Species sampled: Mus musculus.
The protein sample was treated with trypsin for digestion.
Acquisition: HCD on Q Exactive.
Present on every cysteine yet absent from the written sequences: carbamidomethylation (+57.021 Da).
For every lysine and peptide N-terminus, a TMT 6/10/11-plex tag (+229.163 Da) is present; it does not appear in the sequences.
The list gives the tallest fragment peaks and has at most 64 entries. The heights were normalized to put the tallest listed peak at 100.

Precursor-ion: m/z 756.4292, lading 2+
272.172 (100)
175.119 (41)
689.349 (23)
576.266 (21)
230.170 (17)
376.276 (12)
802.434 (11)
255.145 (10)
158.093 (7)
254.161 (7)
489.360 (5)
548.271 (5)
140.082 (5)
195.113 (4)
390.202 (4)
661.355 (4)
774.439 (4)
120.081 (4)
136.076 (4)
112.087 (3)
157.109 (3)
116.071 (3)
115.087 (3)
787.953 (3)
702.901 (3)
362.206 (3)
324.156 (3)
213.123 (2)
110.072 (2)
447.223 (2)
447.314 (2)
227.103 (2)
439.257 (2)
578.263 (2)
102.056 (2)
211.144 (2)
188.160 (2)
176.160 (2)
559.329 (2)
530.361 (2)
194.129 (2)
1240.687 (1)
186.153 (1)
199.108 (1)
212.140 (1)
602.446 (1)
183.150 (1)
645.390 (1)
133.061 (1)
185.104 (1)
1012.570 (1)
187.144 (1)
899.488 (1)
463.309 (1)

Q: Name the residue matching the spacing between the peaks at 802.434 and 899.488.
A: Measured gap 97.054 versus residue mass 97.053: a match to proline (P).

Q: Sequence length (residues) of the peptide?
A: 11 residues in total.

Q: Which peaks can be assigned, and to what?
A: 175.119 -> y1 +R, 272.172 -> y2 +P, 390.202 -> b1 +C, 447.223 -> b2 +G, 576.266 -> b3 +E, 689.349 -> b4 +L, 802.434 -> b5 +L, 899.488 -> b6 +P, 1012.570 -> b7 +L, 1240.687 -> b9 +ID, 157.109 -> y1-H2O, 158.093 -> y1-NH3, 254.161 -> y2-H2O, 255.145 -> y2-NH3, 362.206 -> a1, 548.271 -> a3, 661.355 -> a4, 774.439 -> a5, 183.150 -> int. LP-CO, 211.144 -> int. LP, 439.257 -> int. PLID, 102.056 -> imm. E, 112.087 -> imm. R-NH3, 230.170 -> tag ion

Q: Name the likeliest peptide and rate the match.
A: CGELLPLIDPR [confident]

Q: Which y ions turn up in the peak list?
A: y1 and y2.